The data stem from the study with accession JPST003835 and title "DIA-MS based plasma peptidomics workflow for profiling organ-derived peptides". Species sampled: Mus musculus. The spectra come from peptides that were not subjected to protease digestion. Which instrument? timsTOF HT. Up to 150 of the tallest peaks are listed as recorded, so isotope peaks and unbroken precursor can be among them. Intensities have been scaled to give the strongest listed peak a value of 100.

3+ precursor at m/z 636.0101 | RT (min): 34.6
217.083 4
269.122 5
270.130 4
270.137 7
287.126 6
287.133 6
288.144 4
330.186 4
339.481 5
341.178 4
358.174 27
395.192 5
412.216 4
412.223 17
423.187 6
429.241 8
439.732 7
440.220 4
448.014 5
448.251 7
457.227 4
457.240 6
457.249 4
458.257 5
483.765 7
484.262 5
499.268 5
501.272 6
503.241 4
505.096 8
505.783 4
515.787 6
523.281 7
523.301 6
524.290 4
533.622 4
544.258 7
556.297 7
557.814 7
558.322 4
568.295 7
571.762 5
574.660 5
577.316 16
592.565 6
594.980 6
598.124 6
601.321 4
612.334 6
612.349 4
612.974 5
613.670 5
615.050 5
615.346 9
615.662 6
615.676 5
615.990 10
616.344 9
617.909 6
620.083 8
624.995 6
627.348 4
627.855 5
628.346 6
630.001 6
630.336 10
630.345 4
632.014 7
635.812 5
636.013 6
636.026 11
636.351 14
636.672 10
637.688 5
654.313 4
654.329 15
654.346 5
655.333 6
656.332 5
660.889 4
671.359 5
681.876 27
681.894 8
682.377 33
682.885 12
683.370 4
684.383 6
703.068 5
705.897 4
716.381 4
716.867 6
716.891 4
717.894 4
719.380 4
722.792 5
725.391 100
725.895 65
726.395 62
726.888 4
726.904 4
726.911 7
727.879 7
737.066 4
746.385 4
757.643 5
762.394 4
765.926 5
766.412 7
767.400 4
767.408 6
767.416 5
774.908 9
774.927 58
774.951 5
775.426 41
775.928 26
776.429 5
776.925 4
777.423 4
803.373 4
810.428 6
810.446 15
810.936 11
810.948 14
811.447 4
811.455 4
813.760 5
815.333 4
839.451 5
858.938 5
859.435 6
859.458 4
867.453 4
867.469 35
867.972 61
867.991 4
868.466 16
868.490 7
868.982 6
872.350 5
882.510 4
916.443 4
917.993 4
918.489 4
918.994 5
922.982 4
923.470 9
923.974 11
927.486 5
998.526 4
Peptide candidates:
1. ATNAVSPLKEQIMAFASK, probability 99%
Mods: none | Molecular formula: C84H140N22O26S | Precursor mass error: +2.9 ppm | Bonds covered: 11 of 17 | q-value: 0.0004 | Protein: Ubiquinone biosynthesis monooxygenase COQ6, mitochondrial (Coq6, Q8R1S0) | Protein positions: 459-476 | Organism: Mus musculus | Observed mass: 1905.008 Da | Order not fixed by the main ion series: P7-K9, E10-Q11, F15-K18
Annotation: {"725.39": "y13++", "725.90": "y13++ M+1", "726.40": "y13++ M+2", "867.97": "y16++ M+1", "774.93": "y14++", "775.43": "y14++ M+1", "867.47": "y16++", "682.38": "y12++ M+1", "681.88": "y12++", "358.17": "b4+", "775.93": "y14++ M+2", "868.47": "y16++ M+2", "654.33": "y6+", "810.45": "y15++", "810.95": "y15++ M+1", "682.89": "y12++ M+2", "630.34": "prec-NH3+++", "523.28": "y5+", "439.73": "y8-NH3++", "766.41": "y14-NH3++", "727.88": "b14++", "568.30": "y10-NH3++", "859.44": "y16-NH3++ M+1", "655.33": "y6+ M+1", "630.00": "prec-H2O+++", "457.24": "b5+", "287.13": "b3+", "716.87": "y13-NH3++", "776.43": "y14++ M+3", "656.33": "y6+ M+2", "765.93": "y14-H2O++", "269.12": "b3-H2O+", "918.99": "y17++ M+2", "858.94": "y16-NH3++", "719.38": "b14-NH3++", "767.40": "y7+", "440.22": "b5-NH3+", "811.46": "y15++ M+2", "683.37": "b13-H2O++", "811.45": "y15++ M+2", "716.38": "y13-H2O++", "917.99": "y17++", "726.90": "y13++ M+3", "882.51": "b9+", "918.49": "y17++ M+1"}